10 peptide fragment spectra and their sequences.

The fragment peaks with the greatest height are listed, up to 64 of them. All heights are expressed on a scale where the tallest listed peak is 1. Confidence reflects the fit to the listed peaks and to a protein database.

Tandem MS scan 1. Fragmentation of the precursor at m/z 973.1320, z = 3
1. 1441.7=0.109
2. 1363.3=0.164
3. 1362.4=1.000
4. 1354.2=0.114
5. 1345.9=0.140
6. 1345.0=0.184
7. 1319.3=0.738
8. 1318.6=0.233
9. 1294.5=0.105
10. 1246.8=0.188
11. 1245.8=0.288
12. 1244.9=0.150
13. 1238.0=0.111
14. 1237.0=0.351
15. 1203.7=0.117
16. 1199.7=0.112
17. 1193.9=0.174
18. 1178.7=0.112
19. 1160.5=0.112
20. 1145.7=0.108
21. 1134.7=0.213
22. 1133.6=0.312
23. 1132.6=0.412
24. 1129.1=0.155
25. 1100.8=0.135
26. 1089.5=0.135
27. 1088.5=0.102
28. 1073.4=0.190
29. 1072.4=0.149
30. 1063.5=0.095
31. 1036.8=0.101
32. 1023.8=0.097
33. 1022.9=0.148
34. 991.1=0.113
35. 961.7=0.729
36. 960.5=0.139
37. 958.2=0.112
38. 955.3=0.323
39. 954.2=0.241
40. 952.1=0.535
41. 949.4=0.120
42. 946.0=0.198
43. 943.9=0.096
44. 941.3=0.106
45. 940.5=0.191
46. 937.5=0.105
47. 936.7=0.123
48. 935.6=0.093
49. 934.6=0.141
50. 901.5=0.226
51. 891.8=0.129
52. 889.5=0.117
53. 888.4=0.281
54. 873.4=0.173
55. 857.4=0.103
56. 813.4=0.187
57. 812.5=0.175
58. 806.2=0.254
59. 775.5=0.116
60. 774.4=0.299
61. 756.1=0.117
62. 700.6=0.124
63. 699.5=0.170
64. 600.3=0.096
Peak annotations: 888.4 -> y7 | 1088.5 -> y9 +SL | 901.5 -> y16²⁺ | 1022.9 -> y18²⁺ +NE | 1129.1 -> y20²⁺ +IV | 1237.0 -> y22²⁺ +SE | 1318.6 -> y23²⁺ +Y | 1362.4 -> y24²⁺ +S | 873.4 -> b8 | 774.4 -> y6 or b7 | 1072.4 -> y19²⁺ or b20²⁺ | 1203.7 -> y10 or b11 | 889.5 -> y7+i
Likeliest peptide: GHSYSEIVNESVIEAVDSLNPFM[Oxidation]HAR (0.90)
Chemical formula: C126H193N35O43S
Order not fixed by the main ion series: G1-H2, S5-E6, I7-V8, N9-E10, S11-D17, S18-L19, N20-R26

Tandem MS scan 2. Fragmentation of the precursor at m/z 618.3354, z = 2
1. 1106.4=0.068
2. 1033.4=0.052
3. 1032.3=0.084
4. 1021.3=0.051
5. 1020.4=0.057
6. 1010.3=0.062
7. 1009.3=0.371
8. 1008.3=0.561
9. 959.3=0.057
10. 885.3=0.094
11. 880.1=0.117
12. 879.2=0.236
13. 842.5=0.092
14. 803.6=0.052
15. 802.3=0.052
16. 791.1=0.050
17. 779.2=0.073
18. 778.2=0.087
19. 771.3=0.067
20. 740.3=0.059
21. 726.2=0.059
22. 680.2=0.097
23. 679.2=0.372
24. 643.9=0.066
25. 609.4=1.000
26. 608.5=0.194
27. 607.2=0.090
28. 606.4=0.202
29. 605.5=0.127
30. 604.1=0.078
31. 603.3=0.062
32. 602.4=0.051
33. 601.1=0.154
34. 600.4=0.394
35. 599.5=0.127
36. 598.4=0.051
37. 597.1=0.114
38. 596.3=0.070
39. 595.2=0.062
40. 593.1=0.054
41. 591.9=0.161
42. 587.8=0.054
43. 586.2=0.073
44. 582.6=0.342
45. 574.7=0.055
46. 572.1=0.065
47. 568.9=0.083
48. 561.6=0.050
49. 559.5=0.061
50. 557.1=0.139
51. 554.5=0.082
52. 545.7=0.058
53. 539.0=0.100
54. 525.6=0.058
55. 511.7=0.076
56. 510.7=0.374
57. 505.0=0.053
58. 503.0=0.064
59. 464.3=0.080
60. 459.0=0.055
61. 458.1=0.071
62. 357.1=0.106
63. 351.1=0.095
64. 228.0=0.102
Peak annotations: 351.1 -> y3 +FGK | 464.3 -> y4 +I | 679.2 -> y6 +SQ | 778.2 -> y7 +V | 879.2 -> y8 +T | 1008.3 -> y9 +E | 568.9 -> y10²⁺ +Q | 228.0 -> b2 +VQ | 357.1 -> b3 +E | 458.1 -> b4 +T | 557.1 -> b5 +V | 885.3 -> b8 +SQI | 1032.3 -> b9 +F | 539.0 -> b5-H2O | 609.4 -> prec-H2O²⁺ | 680.2 -> y6+i | 880.1 -> y8+i | 1009.3 -> y9+i | 1033.4 -> b9+i
Likeliest peptide: VQETVSQIFGK (0.99)
Chemical formula: C55H90N14O18
Order not fixed by the main ion series: S6-Q7, G10-K11

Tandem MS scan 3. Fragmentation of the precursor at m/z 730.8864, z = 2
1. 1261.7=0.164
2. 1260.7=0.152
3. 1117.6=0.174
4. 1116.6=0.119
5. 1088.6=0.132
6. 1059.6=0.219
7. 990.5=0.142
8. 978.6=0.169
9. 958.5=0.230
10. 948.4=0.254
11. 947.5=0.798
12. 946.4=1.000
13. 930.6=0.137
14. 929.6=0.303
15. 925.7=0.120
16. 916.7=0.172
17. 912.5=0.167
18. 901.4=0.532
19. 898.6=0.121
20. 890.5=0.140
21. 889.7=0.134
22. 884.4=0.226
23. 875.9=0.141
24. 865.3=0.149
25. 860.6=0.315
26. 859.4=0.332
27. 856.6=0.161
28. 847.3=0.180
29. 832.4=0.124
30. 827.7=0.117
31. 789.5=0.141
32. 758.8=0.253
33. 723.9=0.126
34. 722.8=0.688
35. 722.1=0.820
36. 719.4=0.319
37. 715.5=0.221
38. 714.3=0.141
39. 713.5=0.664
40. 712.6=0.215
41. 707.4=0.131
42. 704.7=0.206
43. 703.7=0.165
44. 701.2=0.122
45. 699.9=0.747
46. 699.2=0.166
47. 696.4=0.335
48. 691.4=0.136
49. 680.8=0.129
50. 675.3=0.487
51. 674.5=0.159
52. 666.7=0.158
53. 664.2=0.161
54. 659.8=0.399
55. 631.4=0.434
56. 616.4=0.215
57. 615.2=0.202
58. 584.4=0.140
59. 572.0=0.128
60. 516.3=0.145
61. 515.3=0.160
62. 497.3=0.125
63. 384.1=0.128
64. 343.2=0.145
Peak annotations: 696.4 -> y6 | 859.4 -> y7 +Y | 946.4 -> y8 +S | 1059.6 -> y9 +I | 1116.6 -> y10 +G | 1260.7 -> y12 +GS | 674.5 -> y13²⁺ +S | 515.3 -> b6 | 384.1 -> b5-H2O | 497.3 -> b6-H2O | 722.1 -> prec-H2O²⁺ | 722.8 -> prec-NH3²⁺
Likeliest peptide: ISGSGISYTFTSLK (0.99)
Chemical formula: C66H105N15O22
Order not fixed by the main ion series: G3-S4, T9-K14

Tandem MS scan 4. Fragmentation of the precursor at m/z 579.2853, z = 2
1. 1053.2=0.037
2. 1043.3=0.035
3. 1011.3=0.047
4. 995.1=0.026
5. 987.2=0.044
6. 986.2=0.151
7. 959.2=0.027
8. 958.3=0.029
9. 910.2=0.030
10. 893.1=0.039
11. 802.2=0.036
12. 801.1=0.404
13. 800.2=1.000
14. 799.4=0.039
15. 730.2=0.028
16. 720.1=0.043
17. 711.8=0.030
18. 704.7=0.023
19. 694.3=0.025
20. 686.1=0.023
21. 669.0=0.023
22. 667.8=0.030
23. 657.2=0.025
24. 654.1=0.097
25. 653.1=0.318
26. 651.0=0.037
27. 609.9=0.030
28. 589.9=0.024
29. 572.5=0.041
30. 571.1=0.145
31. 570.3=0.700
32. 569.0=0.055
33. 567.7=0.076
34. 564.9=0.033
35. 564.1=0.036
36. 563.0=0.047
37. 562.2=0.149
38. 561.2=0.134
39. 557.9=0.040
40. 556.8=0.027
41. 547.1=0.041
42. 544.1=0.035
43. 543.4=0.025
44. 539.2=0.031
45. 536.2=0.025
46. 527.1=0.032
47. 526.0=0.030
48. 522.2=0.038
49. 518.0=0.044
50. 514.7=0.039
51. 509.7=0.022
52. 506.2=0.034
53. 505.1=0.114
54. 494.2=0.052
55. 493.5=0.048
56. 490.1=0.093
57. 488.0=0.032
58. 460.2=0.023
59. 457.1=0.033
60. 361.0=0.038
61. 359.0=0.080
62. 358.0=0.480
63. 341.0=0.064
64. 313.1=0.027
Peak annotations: 361.0 -> y3 +LTK | 490.1 -> y4 +E | 653.1 -> y5 +Y | 800.2 -> y6 +F | 986.2 -> y7 +W | 1043.3 -> y8 +G | 358.0 -> b3 +NGW | 505.1 -> b4 +F | 910.2 -> b7 +YEL | 1011.3 -> b8 +T | 341.0 -> b3-NH3 | 488.0 -> b4-NH3 | 893.1 -> b7-NH3 | 570.3 -> prec-H2O²⁺ | 359.0 -> b3+i | 506.2 -> b4+i | 654.1 -> y5+i | 801.1 -> y6+i | 987.2 -> y7+i
Likeliest peptide: NGWFYELTK (0.99)
Chemical formula: C56H76N12O15
Order not fixed by the main ion series: none

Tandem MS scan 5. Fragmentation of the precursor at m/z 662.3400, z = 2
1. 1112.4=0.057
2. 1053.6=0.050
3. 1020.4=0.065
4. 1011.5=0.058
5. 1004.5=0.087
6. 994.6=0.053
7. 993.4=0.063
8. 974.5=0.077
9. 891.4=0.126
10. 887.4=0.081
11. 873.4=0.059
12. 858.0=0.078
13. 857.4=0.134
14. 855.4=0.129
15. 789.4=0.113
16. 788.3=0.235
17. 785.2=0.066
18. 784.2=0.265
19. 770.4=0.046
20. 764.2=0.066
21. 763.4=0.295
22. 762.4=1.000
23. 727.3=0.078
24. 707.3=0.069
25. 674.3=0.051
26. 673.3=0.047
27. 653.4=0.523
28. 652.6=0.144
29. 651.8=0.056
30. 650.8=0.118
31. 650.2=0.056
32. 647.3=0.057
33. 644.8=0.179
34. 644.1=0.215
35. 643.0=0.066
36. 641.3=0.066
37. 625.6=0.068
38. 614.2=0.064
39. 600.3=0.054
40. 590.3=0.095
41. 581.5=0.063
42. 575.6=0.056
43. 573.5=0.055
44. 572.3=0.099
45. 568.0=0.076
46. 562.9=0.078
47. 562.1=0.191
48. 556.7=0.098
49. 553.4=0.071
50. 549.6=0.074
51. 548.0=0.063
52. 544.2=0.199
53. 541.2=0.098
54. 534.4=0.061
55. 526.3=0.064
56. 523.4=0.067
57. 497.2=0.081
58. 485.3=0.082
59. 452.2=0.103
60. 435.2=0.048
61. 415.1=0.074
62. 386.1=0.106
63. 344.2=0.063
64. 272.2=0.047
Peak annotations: 762.4 -> y8 | 891.4 -> y9 +E | 1004.5 -> y10 +L | 553.4 -> y11²⁺ +T | 562.1 -> b5 | 647.3 -> y7-H2O | 873.4 -> y9-H2O | 415.1 -> b4-H2O | 544.2 -> b5-H2O | 641.3 -> b6-H2O | 534.4 -> a5 | 653.4 -> prec-H2O²⁺ | 763.4 -> y8+i
Likeliest peptide: SMTLEPPGAHGVK (0.90)
Chemical formula: C57H94N16O18S
Order not fixed by the main ion series: S1-M2, P6-K13

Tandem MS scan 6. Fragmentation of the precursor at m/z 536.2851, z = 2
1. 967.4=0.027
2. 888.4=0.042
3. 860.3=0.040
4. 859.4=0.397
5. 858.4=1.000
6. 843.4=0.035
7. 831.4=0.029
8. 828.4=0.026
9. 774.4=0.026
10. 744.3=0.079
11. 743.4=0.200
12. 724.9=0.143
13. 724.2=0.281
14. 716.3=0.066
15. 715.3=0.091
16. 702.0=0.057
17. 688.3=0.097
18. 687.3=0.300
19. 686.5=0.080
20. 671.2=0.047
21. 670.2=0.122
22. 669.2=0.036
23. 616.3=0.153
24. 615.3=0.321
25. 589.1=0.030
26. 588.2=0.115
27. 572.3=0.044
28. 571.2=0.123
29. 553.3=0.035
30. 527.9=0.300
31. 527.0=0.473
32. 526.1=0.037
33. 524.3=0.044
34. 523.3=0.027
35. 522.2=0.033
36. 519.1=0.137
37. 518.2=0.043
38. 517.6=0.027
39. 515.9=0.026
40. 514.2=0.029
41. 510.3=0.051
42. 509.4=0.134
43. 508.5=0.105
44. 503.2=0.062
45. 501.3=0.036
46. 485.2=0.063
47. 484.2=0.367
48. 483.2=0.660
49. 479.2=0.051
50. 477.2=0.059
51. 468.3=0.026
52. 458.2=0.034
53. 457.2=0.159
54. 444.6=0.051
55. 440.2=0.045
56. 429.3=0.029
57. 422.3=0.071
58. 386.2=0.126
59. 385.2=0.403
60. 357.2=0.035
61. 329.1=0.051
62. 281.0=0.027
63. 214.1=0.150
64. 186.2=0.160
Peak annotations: 385.2 -> y3 +PLR | 615.3 -> y5 +MV | 686.5 -> y6 +A | 743.4 -> y7 +G | 858.4 -> y8 +D | 479.2 -> y9²⁺ +V | 214.1 -> b2 +NV | 329.1 -> b3 +D | 457.2 -> b5 +GA | 588.2 -> b6 +M | 687.3 -> b7 +V | 440.2 -> b5-NH3 | 571.2 -> b6-NH3 | 669.2 -> b7-H2O | 670.2 -> b7-NH3 | 186.2 -> a2 | 527.0 -> prec-H2O²⁺ | 458.2 -> b5+i | 572.3 -> b6-NH3+i | 589.1 -> b6+i | 616.3 -> y5+i | 671.2 -> b7-NH3+i | 688.3 -> b7+i | 744.3 -> y7+i | 859.4 -> y8+i
Likeliest peptide: NVDGAMVPLR (0.99)
Chemical formula: C45H78N14O14S
Order not fixed by the main ion series: P8-R10

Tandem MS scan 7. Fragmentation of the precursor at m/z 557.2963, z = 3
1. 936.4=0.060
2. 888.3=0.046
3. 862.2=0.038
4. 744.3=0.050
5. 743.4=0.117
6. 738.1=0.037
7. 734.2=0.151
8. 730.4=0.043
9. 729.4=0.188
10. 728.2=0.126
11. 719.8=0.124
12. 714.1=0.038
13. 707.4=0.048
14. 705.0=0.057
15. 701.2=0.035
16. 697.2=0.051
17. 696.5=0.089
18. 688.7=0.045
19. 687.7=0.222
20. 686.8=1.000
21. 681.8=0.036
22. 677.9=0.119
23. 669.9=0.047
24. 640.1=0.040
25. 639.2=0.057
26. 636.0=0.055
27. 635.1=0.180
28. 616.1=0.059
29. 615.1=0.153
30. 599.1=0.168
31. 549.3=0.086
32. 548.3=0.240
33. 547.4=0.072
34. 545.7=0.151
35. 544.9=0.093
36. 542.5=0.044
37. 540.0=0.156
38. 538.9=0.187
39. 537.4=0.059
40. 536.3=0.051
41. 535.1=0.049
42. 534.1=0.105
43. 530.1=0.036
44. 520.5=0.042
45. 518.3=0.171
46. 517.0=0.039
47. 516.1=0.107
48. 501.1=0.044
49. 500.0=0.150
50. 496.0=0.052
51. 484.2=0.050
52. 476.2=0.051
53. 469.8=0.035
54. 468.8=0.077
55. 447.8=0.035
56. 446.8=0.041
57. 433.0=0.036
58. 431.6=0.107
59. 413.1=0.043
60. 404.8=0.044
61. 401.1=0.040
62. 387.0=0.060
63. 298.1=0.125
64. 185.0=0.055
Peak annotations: 433.0 -> y4 | 534.1 -> y5 +T | 635.1 -> y6 +T | 734.2 -> y7 +V | 431.6 -> y8²⁺ +Q | 545.7 -> y10²⁺ +DI | 686.8 -> y13²⁺ +PGQ | 743.4 -> y14²⁺ +I | 185.0 -> b2 +AI | 298.1 -> b3 +I | 936.4 -> b9 | 468.8 -> b9²⁺ | 518.3 -> b10²⁺ +V | 516.1 -> y5-H2O | 677.9 -> y13-H2O²⁺ | 517.0 -> y5-H2O+i | 535.1 -> y5+i | 636.0 -> y6+i
Likeliest peptide: AIIPGQDIQVTTDNGK (0.99)
Chemical formula: C71H120N20O26
Order not fixed by the main ion series: A1-I2, P4-Q6, D7-I8, D13-K16

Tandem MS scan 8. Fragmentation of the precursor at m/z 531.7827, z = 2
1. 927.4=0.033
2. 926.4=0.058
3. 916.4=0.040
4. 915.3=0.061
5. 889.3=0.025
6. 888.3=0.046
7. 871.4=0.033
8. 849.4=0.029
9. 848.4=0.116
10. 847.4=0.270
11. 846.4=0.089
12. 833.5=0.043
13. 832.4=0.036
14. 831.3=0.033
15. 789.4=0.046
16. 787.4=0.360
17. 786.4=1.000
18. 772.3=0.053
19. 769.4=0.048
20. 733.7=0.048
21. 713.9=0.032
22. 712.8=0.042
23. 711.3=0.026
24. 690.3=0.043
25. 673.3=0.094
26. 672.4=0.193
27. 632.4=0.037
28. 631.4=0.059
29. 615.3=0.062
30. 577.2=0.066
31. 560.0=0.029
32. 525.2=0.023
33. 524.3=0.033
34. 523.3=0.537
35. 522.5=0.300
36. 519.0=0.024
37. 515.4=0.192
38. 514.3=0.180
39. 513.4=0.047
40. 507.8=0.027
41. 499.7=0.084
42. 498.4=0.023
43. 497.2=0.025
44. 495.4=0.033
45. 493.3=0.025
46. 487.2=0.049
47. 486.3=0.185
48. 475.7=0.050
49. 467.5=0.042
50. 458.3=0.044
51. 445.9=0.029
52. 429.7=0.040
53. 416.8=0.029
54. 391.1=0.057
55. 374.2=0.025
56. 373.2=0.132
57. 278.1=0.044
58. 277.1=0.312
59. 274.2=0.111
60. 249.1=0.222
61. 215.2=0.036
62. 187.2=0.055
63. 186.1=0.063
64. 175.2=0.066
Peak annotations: 175.2 -> y1 +R | 274.2 -> y2 +V | 373.2 -> y3 +V | 486.3 -> y4 +L | 615.3 -> y5 +E | 672.4 -> y6 +G | 786.4 -> y7 +N | 277.1 -> b2 +FE | 391.1 -> b3 +N | 577.2 -> b5 +GE | 690.3 -> b6 +L | 789.4 -> b7 +V | 888.3 -> b8 +V | 769.4 -> y7-NH3 | 772.3 -> b7-NH3 | 871.4 -> b8-NH3 | 249.1 -> a2 | 522.5 -> prec-H2O²⁺ | 487.2 -> y4+i | 673.3 -> y6+i | 787.4 -> y7+i | 889.3 -> b8+i
Likeliest peptide: FENGELVVR (0.99)
Chemical formula: C47H75N13O15
Order not fixed by the main ion series: F1-E2

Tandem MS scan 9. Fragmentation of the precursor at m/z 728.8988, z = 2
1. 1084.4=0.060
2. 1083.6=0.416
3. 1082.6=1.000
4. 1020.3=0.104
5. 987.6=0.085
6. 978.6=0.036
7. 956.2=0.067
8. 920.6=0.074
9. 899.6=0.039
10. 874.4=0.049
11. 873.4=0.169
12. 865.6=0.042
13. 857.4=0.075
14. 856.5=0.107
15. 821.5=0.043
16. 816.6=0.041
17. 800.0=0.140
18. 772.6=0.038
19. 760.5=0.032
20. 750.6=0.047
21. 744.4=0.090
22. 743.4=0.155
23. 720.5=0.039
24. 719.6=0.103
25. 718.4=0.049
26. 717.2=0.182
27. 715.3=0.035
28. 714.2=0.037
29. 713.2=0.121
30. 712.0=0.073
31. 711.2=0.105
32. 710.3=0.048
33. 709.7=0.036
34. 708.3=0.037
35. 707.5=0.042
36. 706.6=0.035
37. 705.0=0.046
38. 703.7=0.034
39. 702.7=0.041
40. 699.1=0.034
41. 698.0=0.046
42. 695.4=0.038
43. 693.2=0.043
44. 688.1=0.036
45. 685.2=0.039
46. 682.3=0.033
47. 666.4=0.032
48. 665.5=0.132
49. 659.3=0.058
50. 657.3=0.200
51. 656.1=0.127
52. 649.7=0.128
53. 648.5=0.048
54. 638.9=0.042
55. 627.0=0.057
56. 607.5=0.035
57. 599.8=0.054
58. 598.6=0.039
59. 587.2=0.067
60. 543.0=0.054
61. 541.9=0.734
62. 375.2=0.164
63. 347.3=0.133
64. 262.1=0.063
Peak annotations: 744.4 -> y7 | 1082.6 -> y10 +PQL | 541.9 -> y10²⁺ | 262.1 -> b3 +GFG | 695.4 -> b7-H2O | 347.3 -> a4 | 375.2 -> y3 or b4 | 1083.6 -> y10+i
Likeliest peptide: GFGIPQLNAAIAER (0.90)
Chemical formula: C65H105N19O19
Order not fixed by the main ion series: G1-G3, P5-L7, N8-R14

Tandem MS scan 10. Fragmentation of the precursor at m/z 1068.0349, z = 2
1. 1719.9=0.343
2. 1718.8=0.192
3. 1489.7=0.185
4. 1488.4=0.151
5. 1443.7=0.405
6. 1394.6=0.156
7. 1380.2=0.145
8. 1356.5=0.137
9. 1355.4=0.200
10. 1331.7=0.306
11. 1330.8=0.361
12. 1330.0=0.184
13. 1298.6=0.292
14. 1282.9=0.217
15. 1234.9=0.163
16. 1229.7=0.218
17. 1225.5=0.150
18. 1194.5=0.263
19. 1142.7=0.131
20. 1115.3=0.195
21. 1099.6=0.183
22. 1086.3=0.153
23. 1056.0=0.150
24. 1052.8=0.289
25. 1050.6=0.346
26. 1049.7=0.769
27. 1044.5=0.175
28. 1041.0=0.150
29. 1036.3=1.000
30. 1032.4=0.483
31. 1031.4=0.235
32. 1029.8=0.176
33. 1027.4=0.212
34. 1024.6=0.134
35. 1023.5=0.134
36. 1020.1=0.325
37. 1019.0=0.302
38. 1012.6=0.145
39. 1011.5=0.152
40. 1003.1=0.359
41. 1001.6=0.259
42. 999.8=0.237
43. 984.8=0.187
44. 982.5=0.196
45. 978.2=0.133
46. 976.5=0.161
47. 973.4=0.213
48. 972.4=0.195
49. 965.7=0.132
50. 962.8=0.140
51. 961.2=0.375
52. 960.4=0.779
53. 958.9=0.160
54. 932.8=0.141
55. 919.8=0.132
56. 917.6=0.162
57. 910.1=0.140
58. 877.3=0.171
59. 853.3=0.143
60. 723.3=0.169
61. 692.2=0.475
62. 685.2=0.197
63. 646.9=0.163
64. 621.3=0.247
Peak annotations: 685.2 -> y6 | 972.4 -> y9 +SSI | 1142.7 -> y11 +GL | 1229.7 -> y12 +S | 1330.8 -> y13 +T | 1443.7 -> y14 +I | 1718.8 -> y17 +FGA | 621.3 -> b5 | 692.2 -> b6 +A | 976.5 -> b9-NH3 | 1489.7 -> b15-H2O | 1331.7 -> y13+i
Likeliest peptide: [Acetyl]-M[Oxidation]NIFGAITSGLSSIGNVMHK (0.99)
Chemical formula: C92H151N25O29S2
Order not fixed by the main ion series: M1-I3, F4-G5, G10-L11, S12-I14, G15-K20

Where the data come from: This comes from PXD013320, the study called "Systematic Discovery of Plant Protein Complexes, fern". Sample source (organism): Ceratopteris richardii. Proteolysis was carried out with trypsin. Which instrument? Orbitrap Fusion. The fragment scans are low resolution (about ±0.5 m/z).